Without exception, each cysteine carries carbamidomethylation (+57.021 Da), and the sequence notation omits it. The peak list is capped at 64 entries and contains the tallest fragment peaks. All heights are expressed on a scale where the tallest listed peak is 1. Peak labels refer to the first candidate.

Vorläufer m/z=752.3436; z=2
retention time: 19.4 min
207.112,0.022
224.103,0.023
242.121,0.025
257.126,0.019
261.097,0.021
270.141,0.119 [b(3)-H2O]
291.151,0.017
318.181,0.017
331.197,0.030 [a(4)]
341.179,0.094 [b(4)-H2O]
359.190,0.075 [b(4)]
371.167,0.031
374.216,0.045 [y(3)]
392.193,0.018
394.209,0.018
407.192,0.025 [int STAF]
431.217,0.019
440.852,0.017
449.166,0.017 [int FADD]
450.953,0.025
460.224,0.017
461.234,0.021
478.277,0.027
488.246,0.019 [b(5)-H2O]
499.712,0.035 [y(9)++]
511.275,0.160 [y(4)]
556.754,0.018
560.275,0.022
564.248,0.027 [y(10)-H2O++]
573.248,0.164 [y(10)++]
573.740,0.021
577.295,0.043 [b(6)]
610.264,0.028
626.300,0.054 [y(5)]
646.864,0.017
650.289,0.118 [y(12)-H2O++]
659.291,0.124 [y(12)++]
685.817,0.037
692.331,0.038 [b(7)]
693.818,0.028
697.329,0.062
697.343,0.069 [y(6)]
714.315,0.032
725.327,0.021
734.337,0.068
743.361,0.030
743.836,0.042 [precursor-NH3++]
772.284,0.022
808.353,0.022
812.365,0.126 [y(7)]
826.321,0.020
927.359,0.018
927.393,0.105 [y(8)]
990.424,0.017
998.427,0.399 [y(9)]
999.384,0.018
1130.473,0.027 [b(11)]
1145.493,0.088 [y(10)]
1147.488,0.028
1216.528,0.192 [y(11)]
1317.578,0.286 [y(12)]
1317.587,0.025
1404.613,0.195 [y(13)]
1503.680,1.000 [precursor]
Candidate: VSTAFADDADHAQR (confidence 99%)
PTMs: none; Chemical formula: C62H94N20O24; Theoretical neutral mass: 1502.6750 Da; Matched intensity: 81%; Bond coverage: 11 of 13; Protein: Ribonucleoside-diphosphate reductase (CCNA_03607, A0A0H3CC10); Location: 72-85; Organism: Caulobacter vibrioides

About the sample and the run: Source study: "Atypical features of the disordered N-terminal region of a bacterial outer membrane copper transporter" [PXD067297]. The sample originates from Caulobacter vibrioides NA1000. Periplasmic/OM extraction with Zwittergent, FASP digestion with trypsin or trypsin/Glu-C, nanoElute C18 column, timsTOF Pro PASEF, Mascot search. Recorded for this sample: strain: NA1000; medium: PYE. Enzymatic digestion was performed using trypsin. These spectra were measured on timsTOF Pro.